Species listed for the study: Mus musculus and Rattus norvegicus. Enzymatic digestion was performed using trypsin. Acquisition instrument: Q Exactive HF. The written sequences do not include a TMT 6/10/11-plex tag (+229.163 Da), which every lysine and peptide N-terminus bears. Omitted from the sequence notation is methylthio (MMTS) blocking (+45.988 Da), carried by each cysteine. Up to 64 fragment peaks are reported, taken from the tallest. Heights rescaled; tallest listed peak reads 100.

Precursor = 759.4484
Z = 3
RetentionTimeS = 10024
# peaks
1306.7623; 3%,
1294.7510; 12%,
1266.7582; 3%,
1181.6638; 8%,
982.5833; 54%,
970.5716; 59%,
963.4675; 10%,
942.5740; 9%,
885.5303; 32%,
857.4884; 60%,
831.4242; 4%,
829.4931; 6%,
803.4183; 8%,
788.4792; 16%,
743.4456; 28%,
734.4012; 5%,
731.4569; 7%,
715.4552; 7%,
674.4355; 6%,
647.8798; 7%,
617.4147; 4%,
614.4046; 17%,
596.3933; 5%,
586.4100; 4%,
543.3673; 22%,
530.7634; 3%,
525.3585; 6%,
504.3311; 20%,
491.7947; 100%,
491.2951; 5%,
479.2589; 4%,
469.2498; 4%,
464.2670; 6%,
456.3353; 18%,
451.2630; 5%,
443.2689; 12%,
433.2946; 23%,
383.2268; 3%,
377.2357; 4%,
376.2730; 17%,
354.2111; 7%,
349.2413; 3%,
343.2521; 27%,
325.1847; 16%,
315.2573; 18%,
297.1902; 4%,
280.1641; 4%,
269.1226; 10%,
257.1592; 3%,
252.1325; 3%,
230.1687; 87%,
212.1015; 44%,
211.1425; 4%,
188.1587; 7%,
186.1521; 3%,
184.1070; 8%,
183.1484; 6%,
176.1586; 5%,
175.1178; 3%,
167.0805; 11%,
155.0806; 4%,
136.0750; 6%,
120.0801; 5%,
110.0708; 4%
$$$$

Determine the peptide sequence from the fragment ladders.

Precursor at m/z 759.4484 and 3+, hence neutral mass 2275.323 Da.

Reading the y ions from the C-terminus, with water plus a proton (19.018) as the start:
y1 376.2730: +357.2552 = K(+229.16)
y2 433.2946: +57.0216 = G
y3 504.3311: +71.0365 = A
y4 617.4147: +113.0836 = L/I
y5 674.4355: +57.0208 = G
y6 731.4569: +57.0214 = G
y7 788.4792: +57.0223 = G
y8 885.5303: +97.0511 = P
y9 982.5833: +97.0530 = P
y 1306.7623: +324.1790 = a stretch that the mass alone does not identify
From the last y ion up to MH+: 969.57 = a stretch that the mass alone does not identify

Series: b; read from: N-terminus; start: a proton (1.007):
b1 343.2521: +342.2448 = L/I with the terminal +229.16
b2 456.3353: +113.0832 = L/I
b3 543.3673: +87.0320 = S
b4 614.4046: +71.0373 = A
b5 743.4456: +129.0410 = E
b6 857.4884: +114.0428 = N
b7 970.5716: +113.0832 = L/I
b9 1181.6638: +211.0922 = possibly N + P
b10 1294.7510: +113.0872 = L/I

These singly charged ions give only part of the sequence: LLSAENL<211.0922>LPPGGGLAGK. Each L may be isoleucine.

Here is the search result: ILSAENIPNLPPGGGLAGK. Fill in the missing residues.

PN accounts for the 211.0922 gap (calc. 211.096).
The whole peptide comes to 2275.331 Da, against 2275.323 measured.

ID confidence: very high
Annotated peaks: 376.2730 [y1], 433.2946 [y2], 504.3311 [y3], 617.4147 [y4], 674.4355 [y5], 731.4569 [y6], 788.4792 [y7], 885.5303 [y8], 443.2689 [y8^2], 982.5833 [y9], 491.7947 [y9^2], 1306.7623 [y12], 343.2521 [b1], 456.3353 [b2], 543.3673 [b3], 614.4046 [b4], 743.4456 [b5], 857.4884 [b6], 970.5716 [b7], 1181.6638 [b9], 1294.7510 [b10], 525.3585 [b3-H2O], 596.3933 [b4-H2O], 315.2573 [a1], 586.4100 [a4], 715.4552 [a5], 829.4931 [a6], 942.5740 [a7], 1266.7582 [a10], 155.0806 [PG internal], 183.1484 [IP-CO internal], 184.1070 [PN-CO internal], 211.1425 [IP internal], 212.1015 [PN internal], 252.1325 [PPG internal], 269.1226 [PGGG internal], 325.1847 [NIP internal], 479.2589 [PPGGGL internal], 230.1687 [whole tag]